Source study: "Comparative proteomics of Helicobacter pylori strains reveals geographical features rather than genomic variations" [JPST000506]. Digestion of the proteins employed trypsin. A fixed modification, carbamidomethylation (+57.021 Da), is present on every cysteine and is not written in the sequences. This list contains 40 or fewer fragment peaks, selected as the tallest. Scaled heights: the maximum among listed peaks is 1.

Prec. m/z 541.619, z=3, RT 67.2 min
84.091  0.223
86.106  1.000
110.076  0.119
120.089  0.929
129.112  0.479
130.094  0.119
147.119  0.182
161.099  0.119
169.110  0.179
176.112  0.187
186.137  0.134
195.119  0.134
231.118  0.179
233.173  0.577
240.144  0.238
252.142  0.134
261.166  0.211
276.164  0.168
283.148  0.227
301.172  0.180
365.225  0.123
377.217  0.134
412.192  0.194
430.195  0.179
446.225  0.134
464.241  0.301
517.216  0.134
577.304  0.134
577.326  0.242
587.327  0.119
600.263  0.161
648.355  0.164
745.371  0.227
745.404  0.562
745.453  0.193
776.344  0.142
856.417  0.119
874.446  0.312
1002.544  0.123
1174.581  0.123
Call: IFTSN(+0.98)GKEPAISTEK
Confidence: possible
Lower-ranked matches: IFTSNGKEPAISTEK isolated at M+1, unlikely
Either deamidation, or the instrument picked a heavier isotope.
Neutral mass: 1621.835 Da
Fragment annotation for the first candidate:
276.164 y2 +EK
377.217 y3 +T
464.241 y4 +S
577.326 y5 +I
648.355 y6 +A
745.404 y7 +P
874.446 y8 +E
1002.544 y9 +K
1174.581 y11 +N(+0.98)G
261.166 b2 +IF
446.225 y4-H2O
856.417 y8-H2O
233.173 a2
430.195 int(N(+0.98)GKE)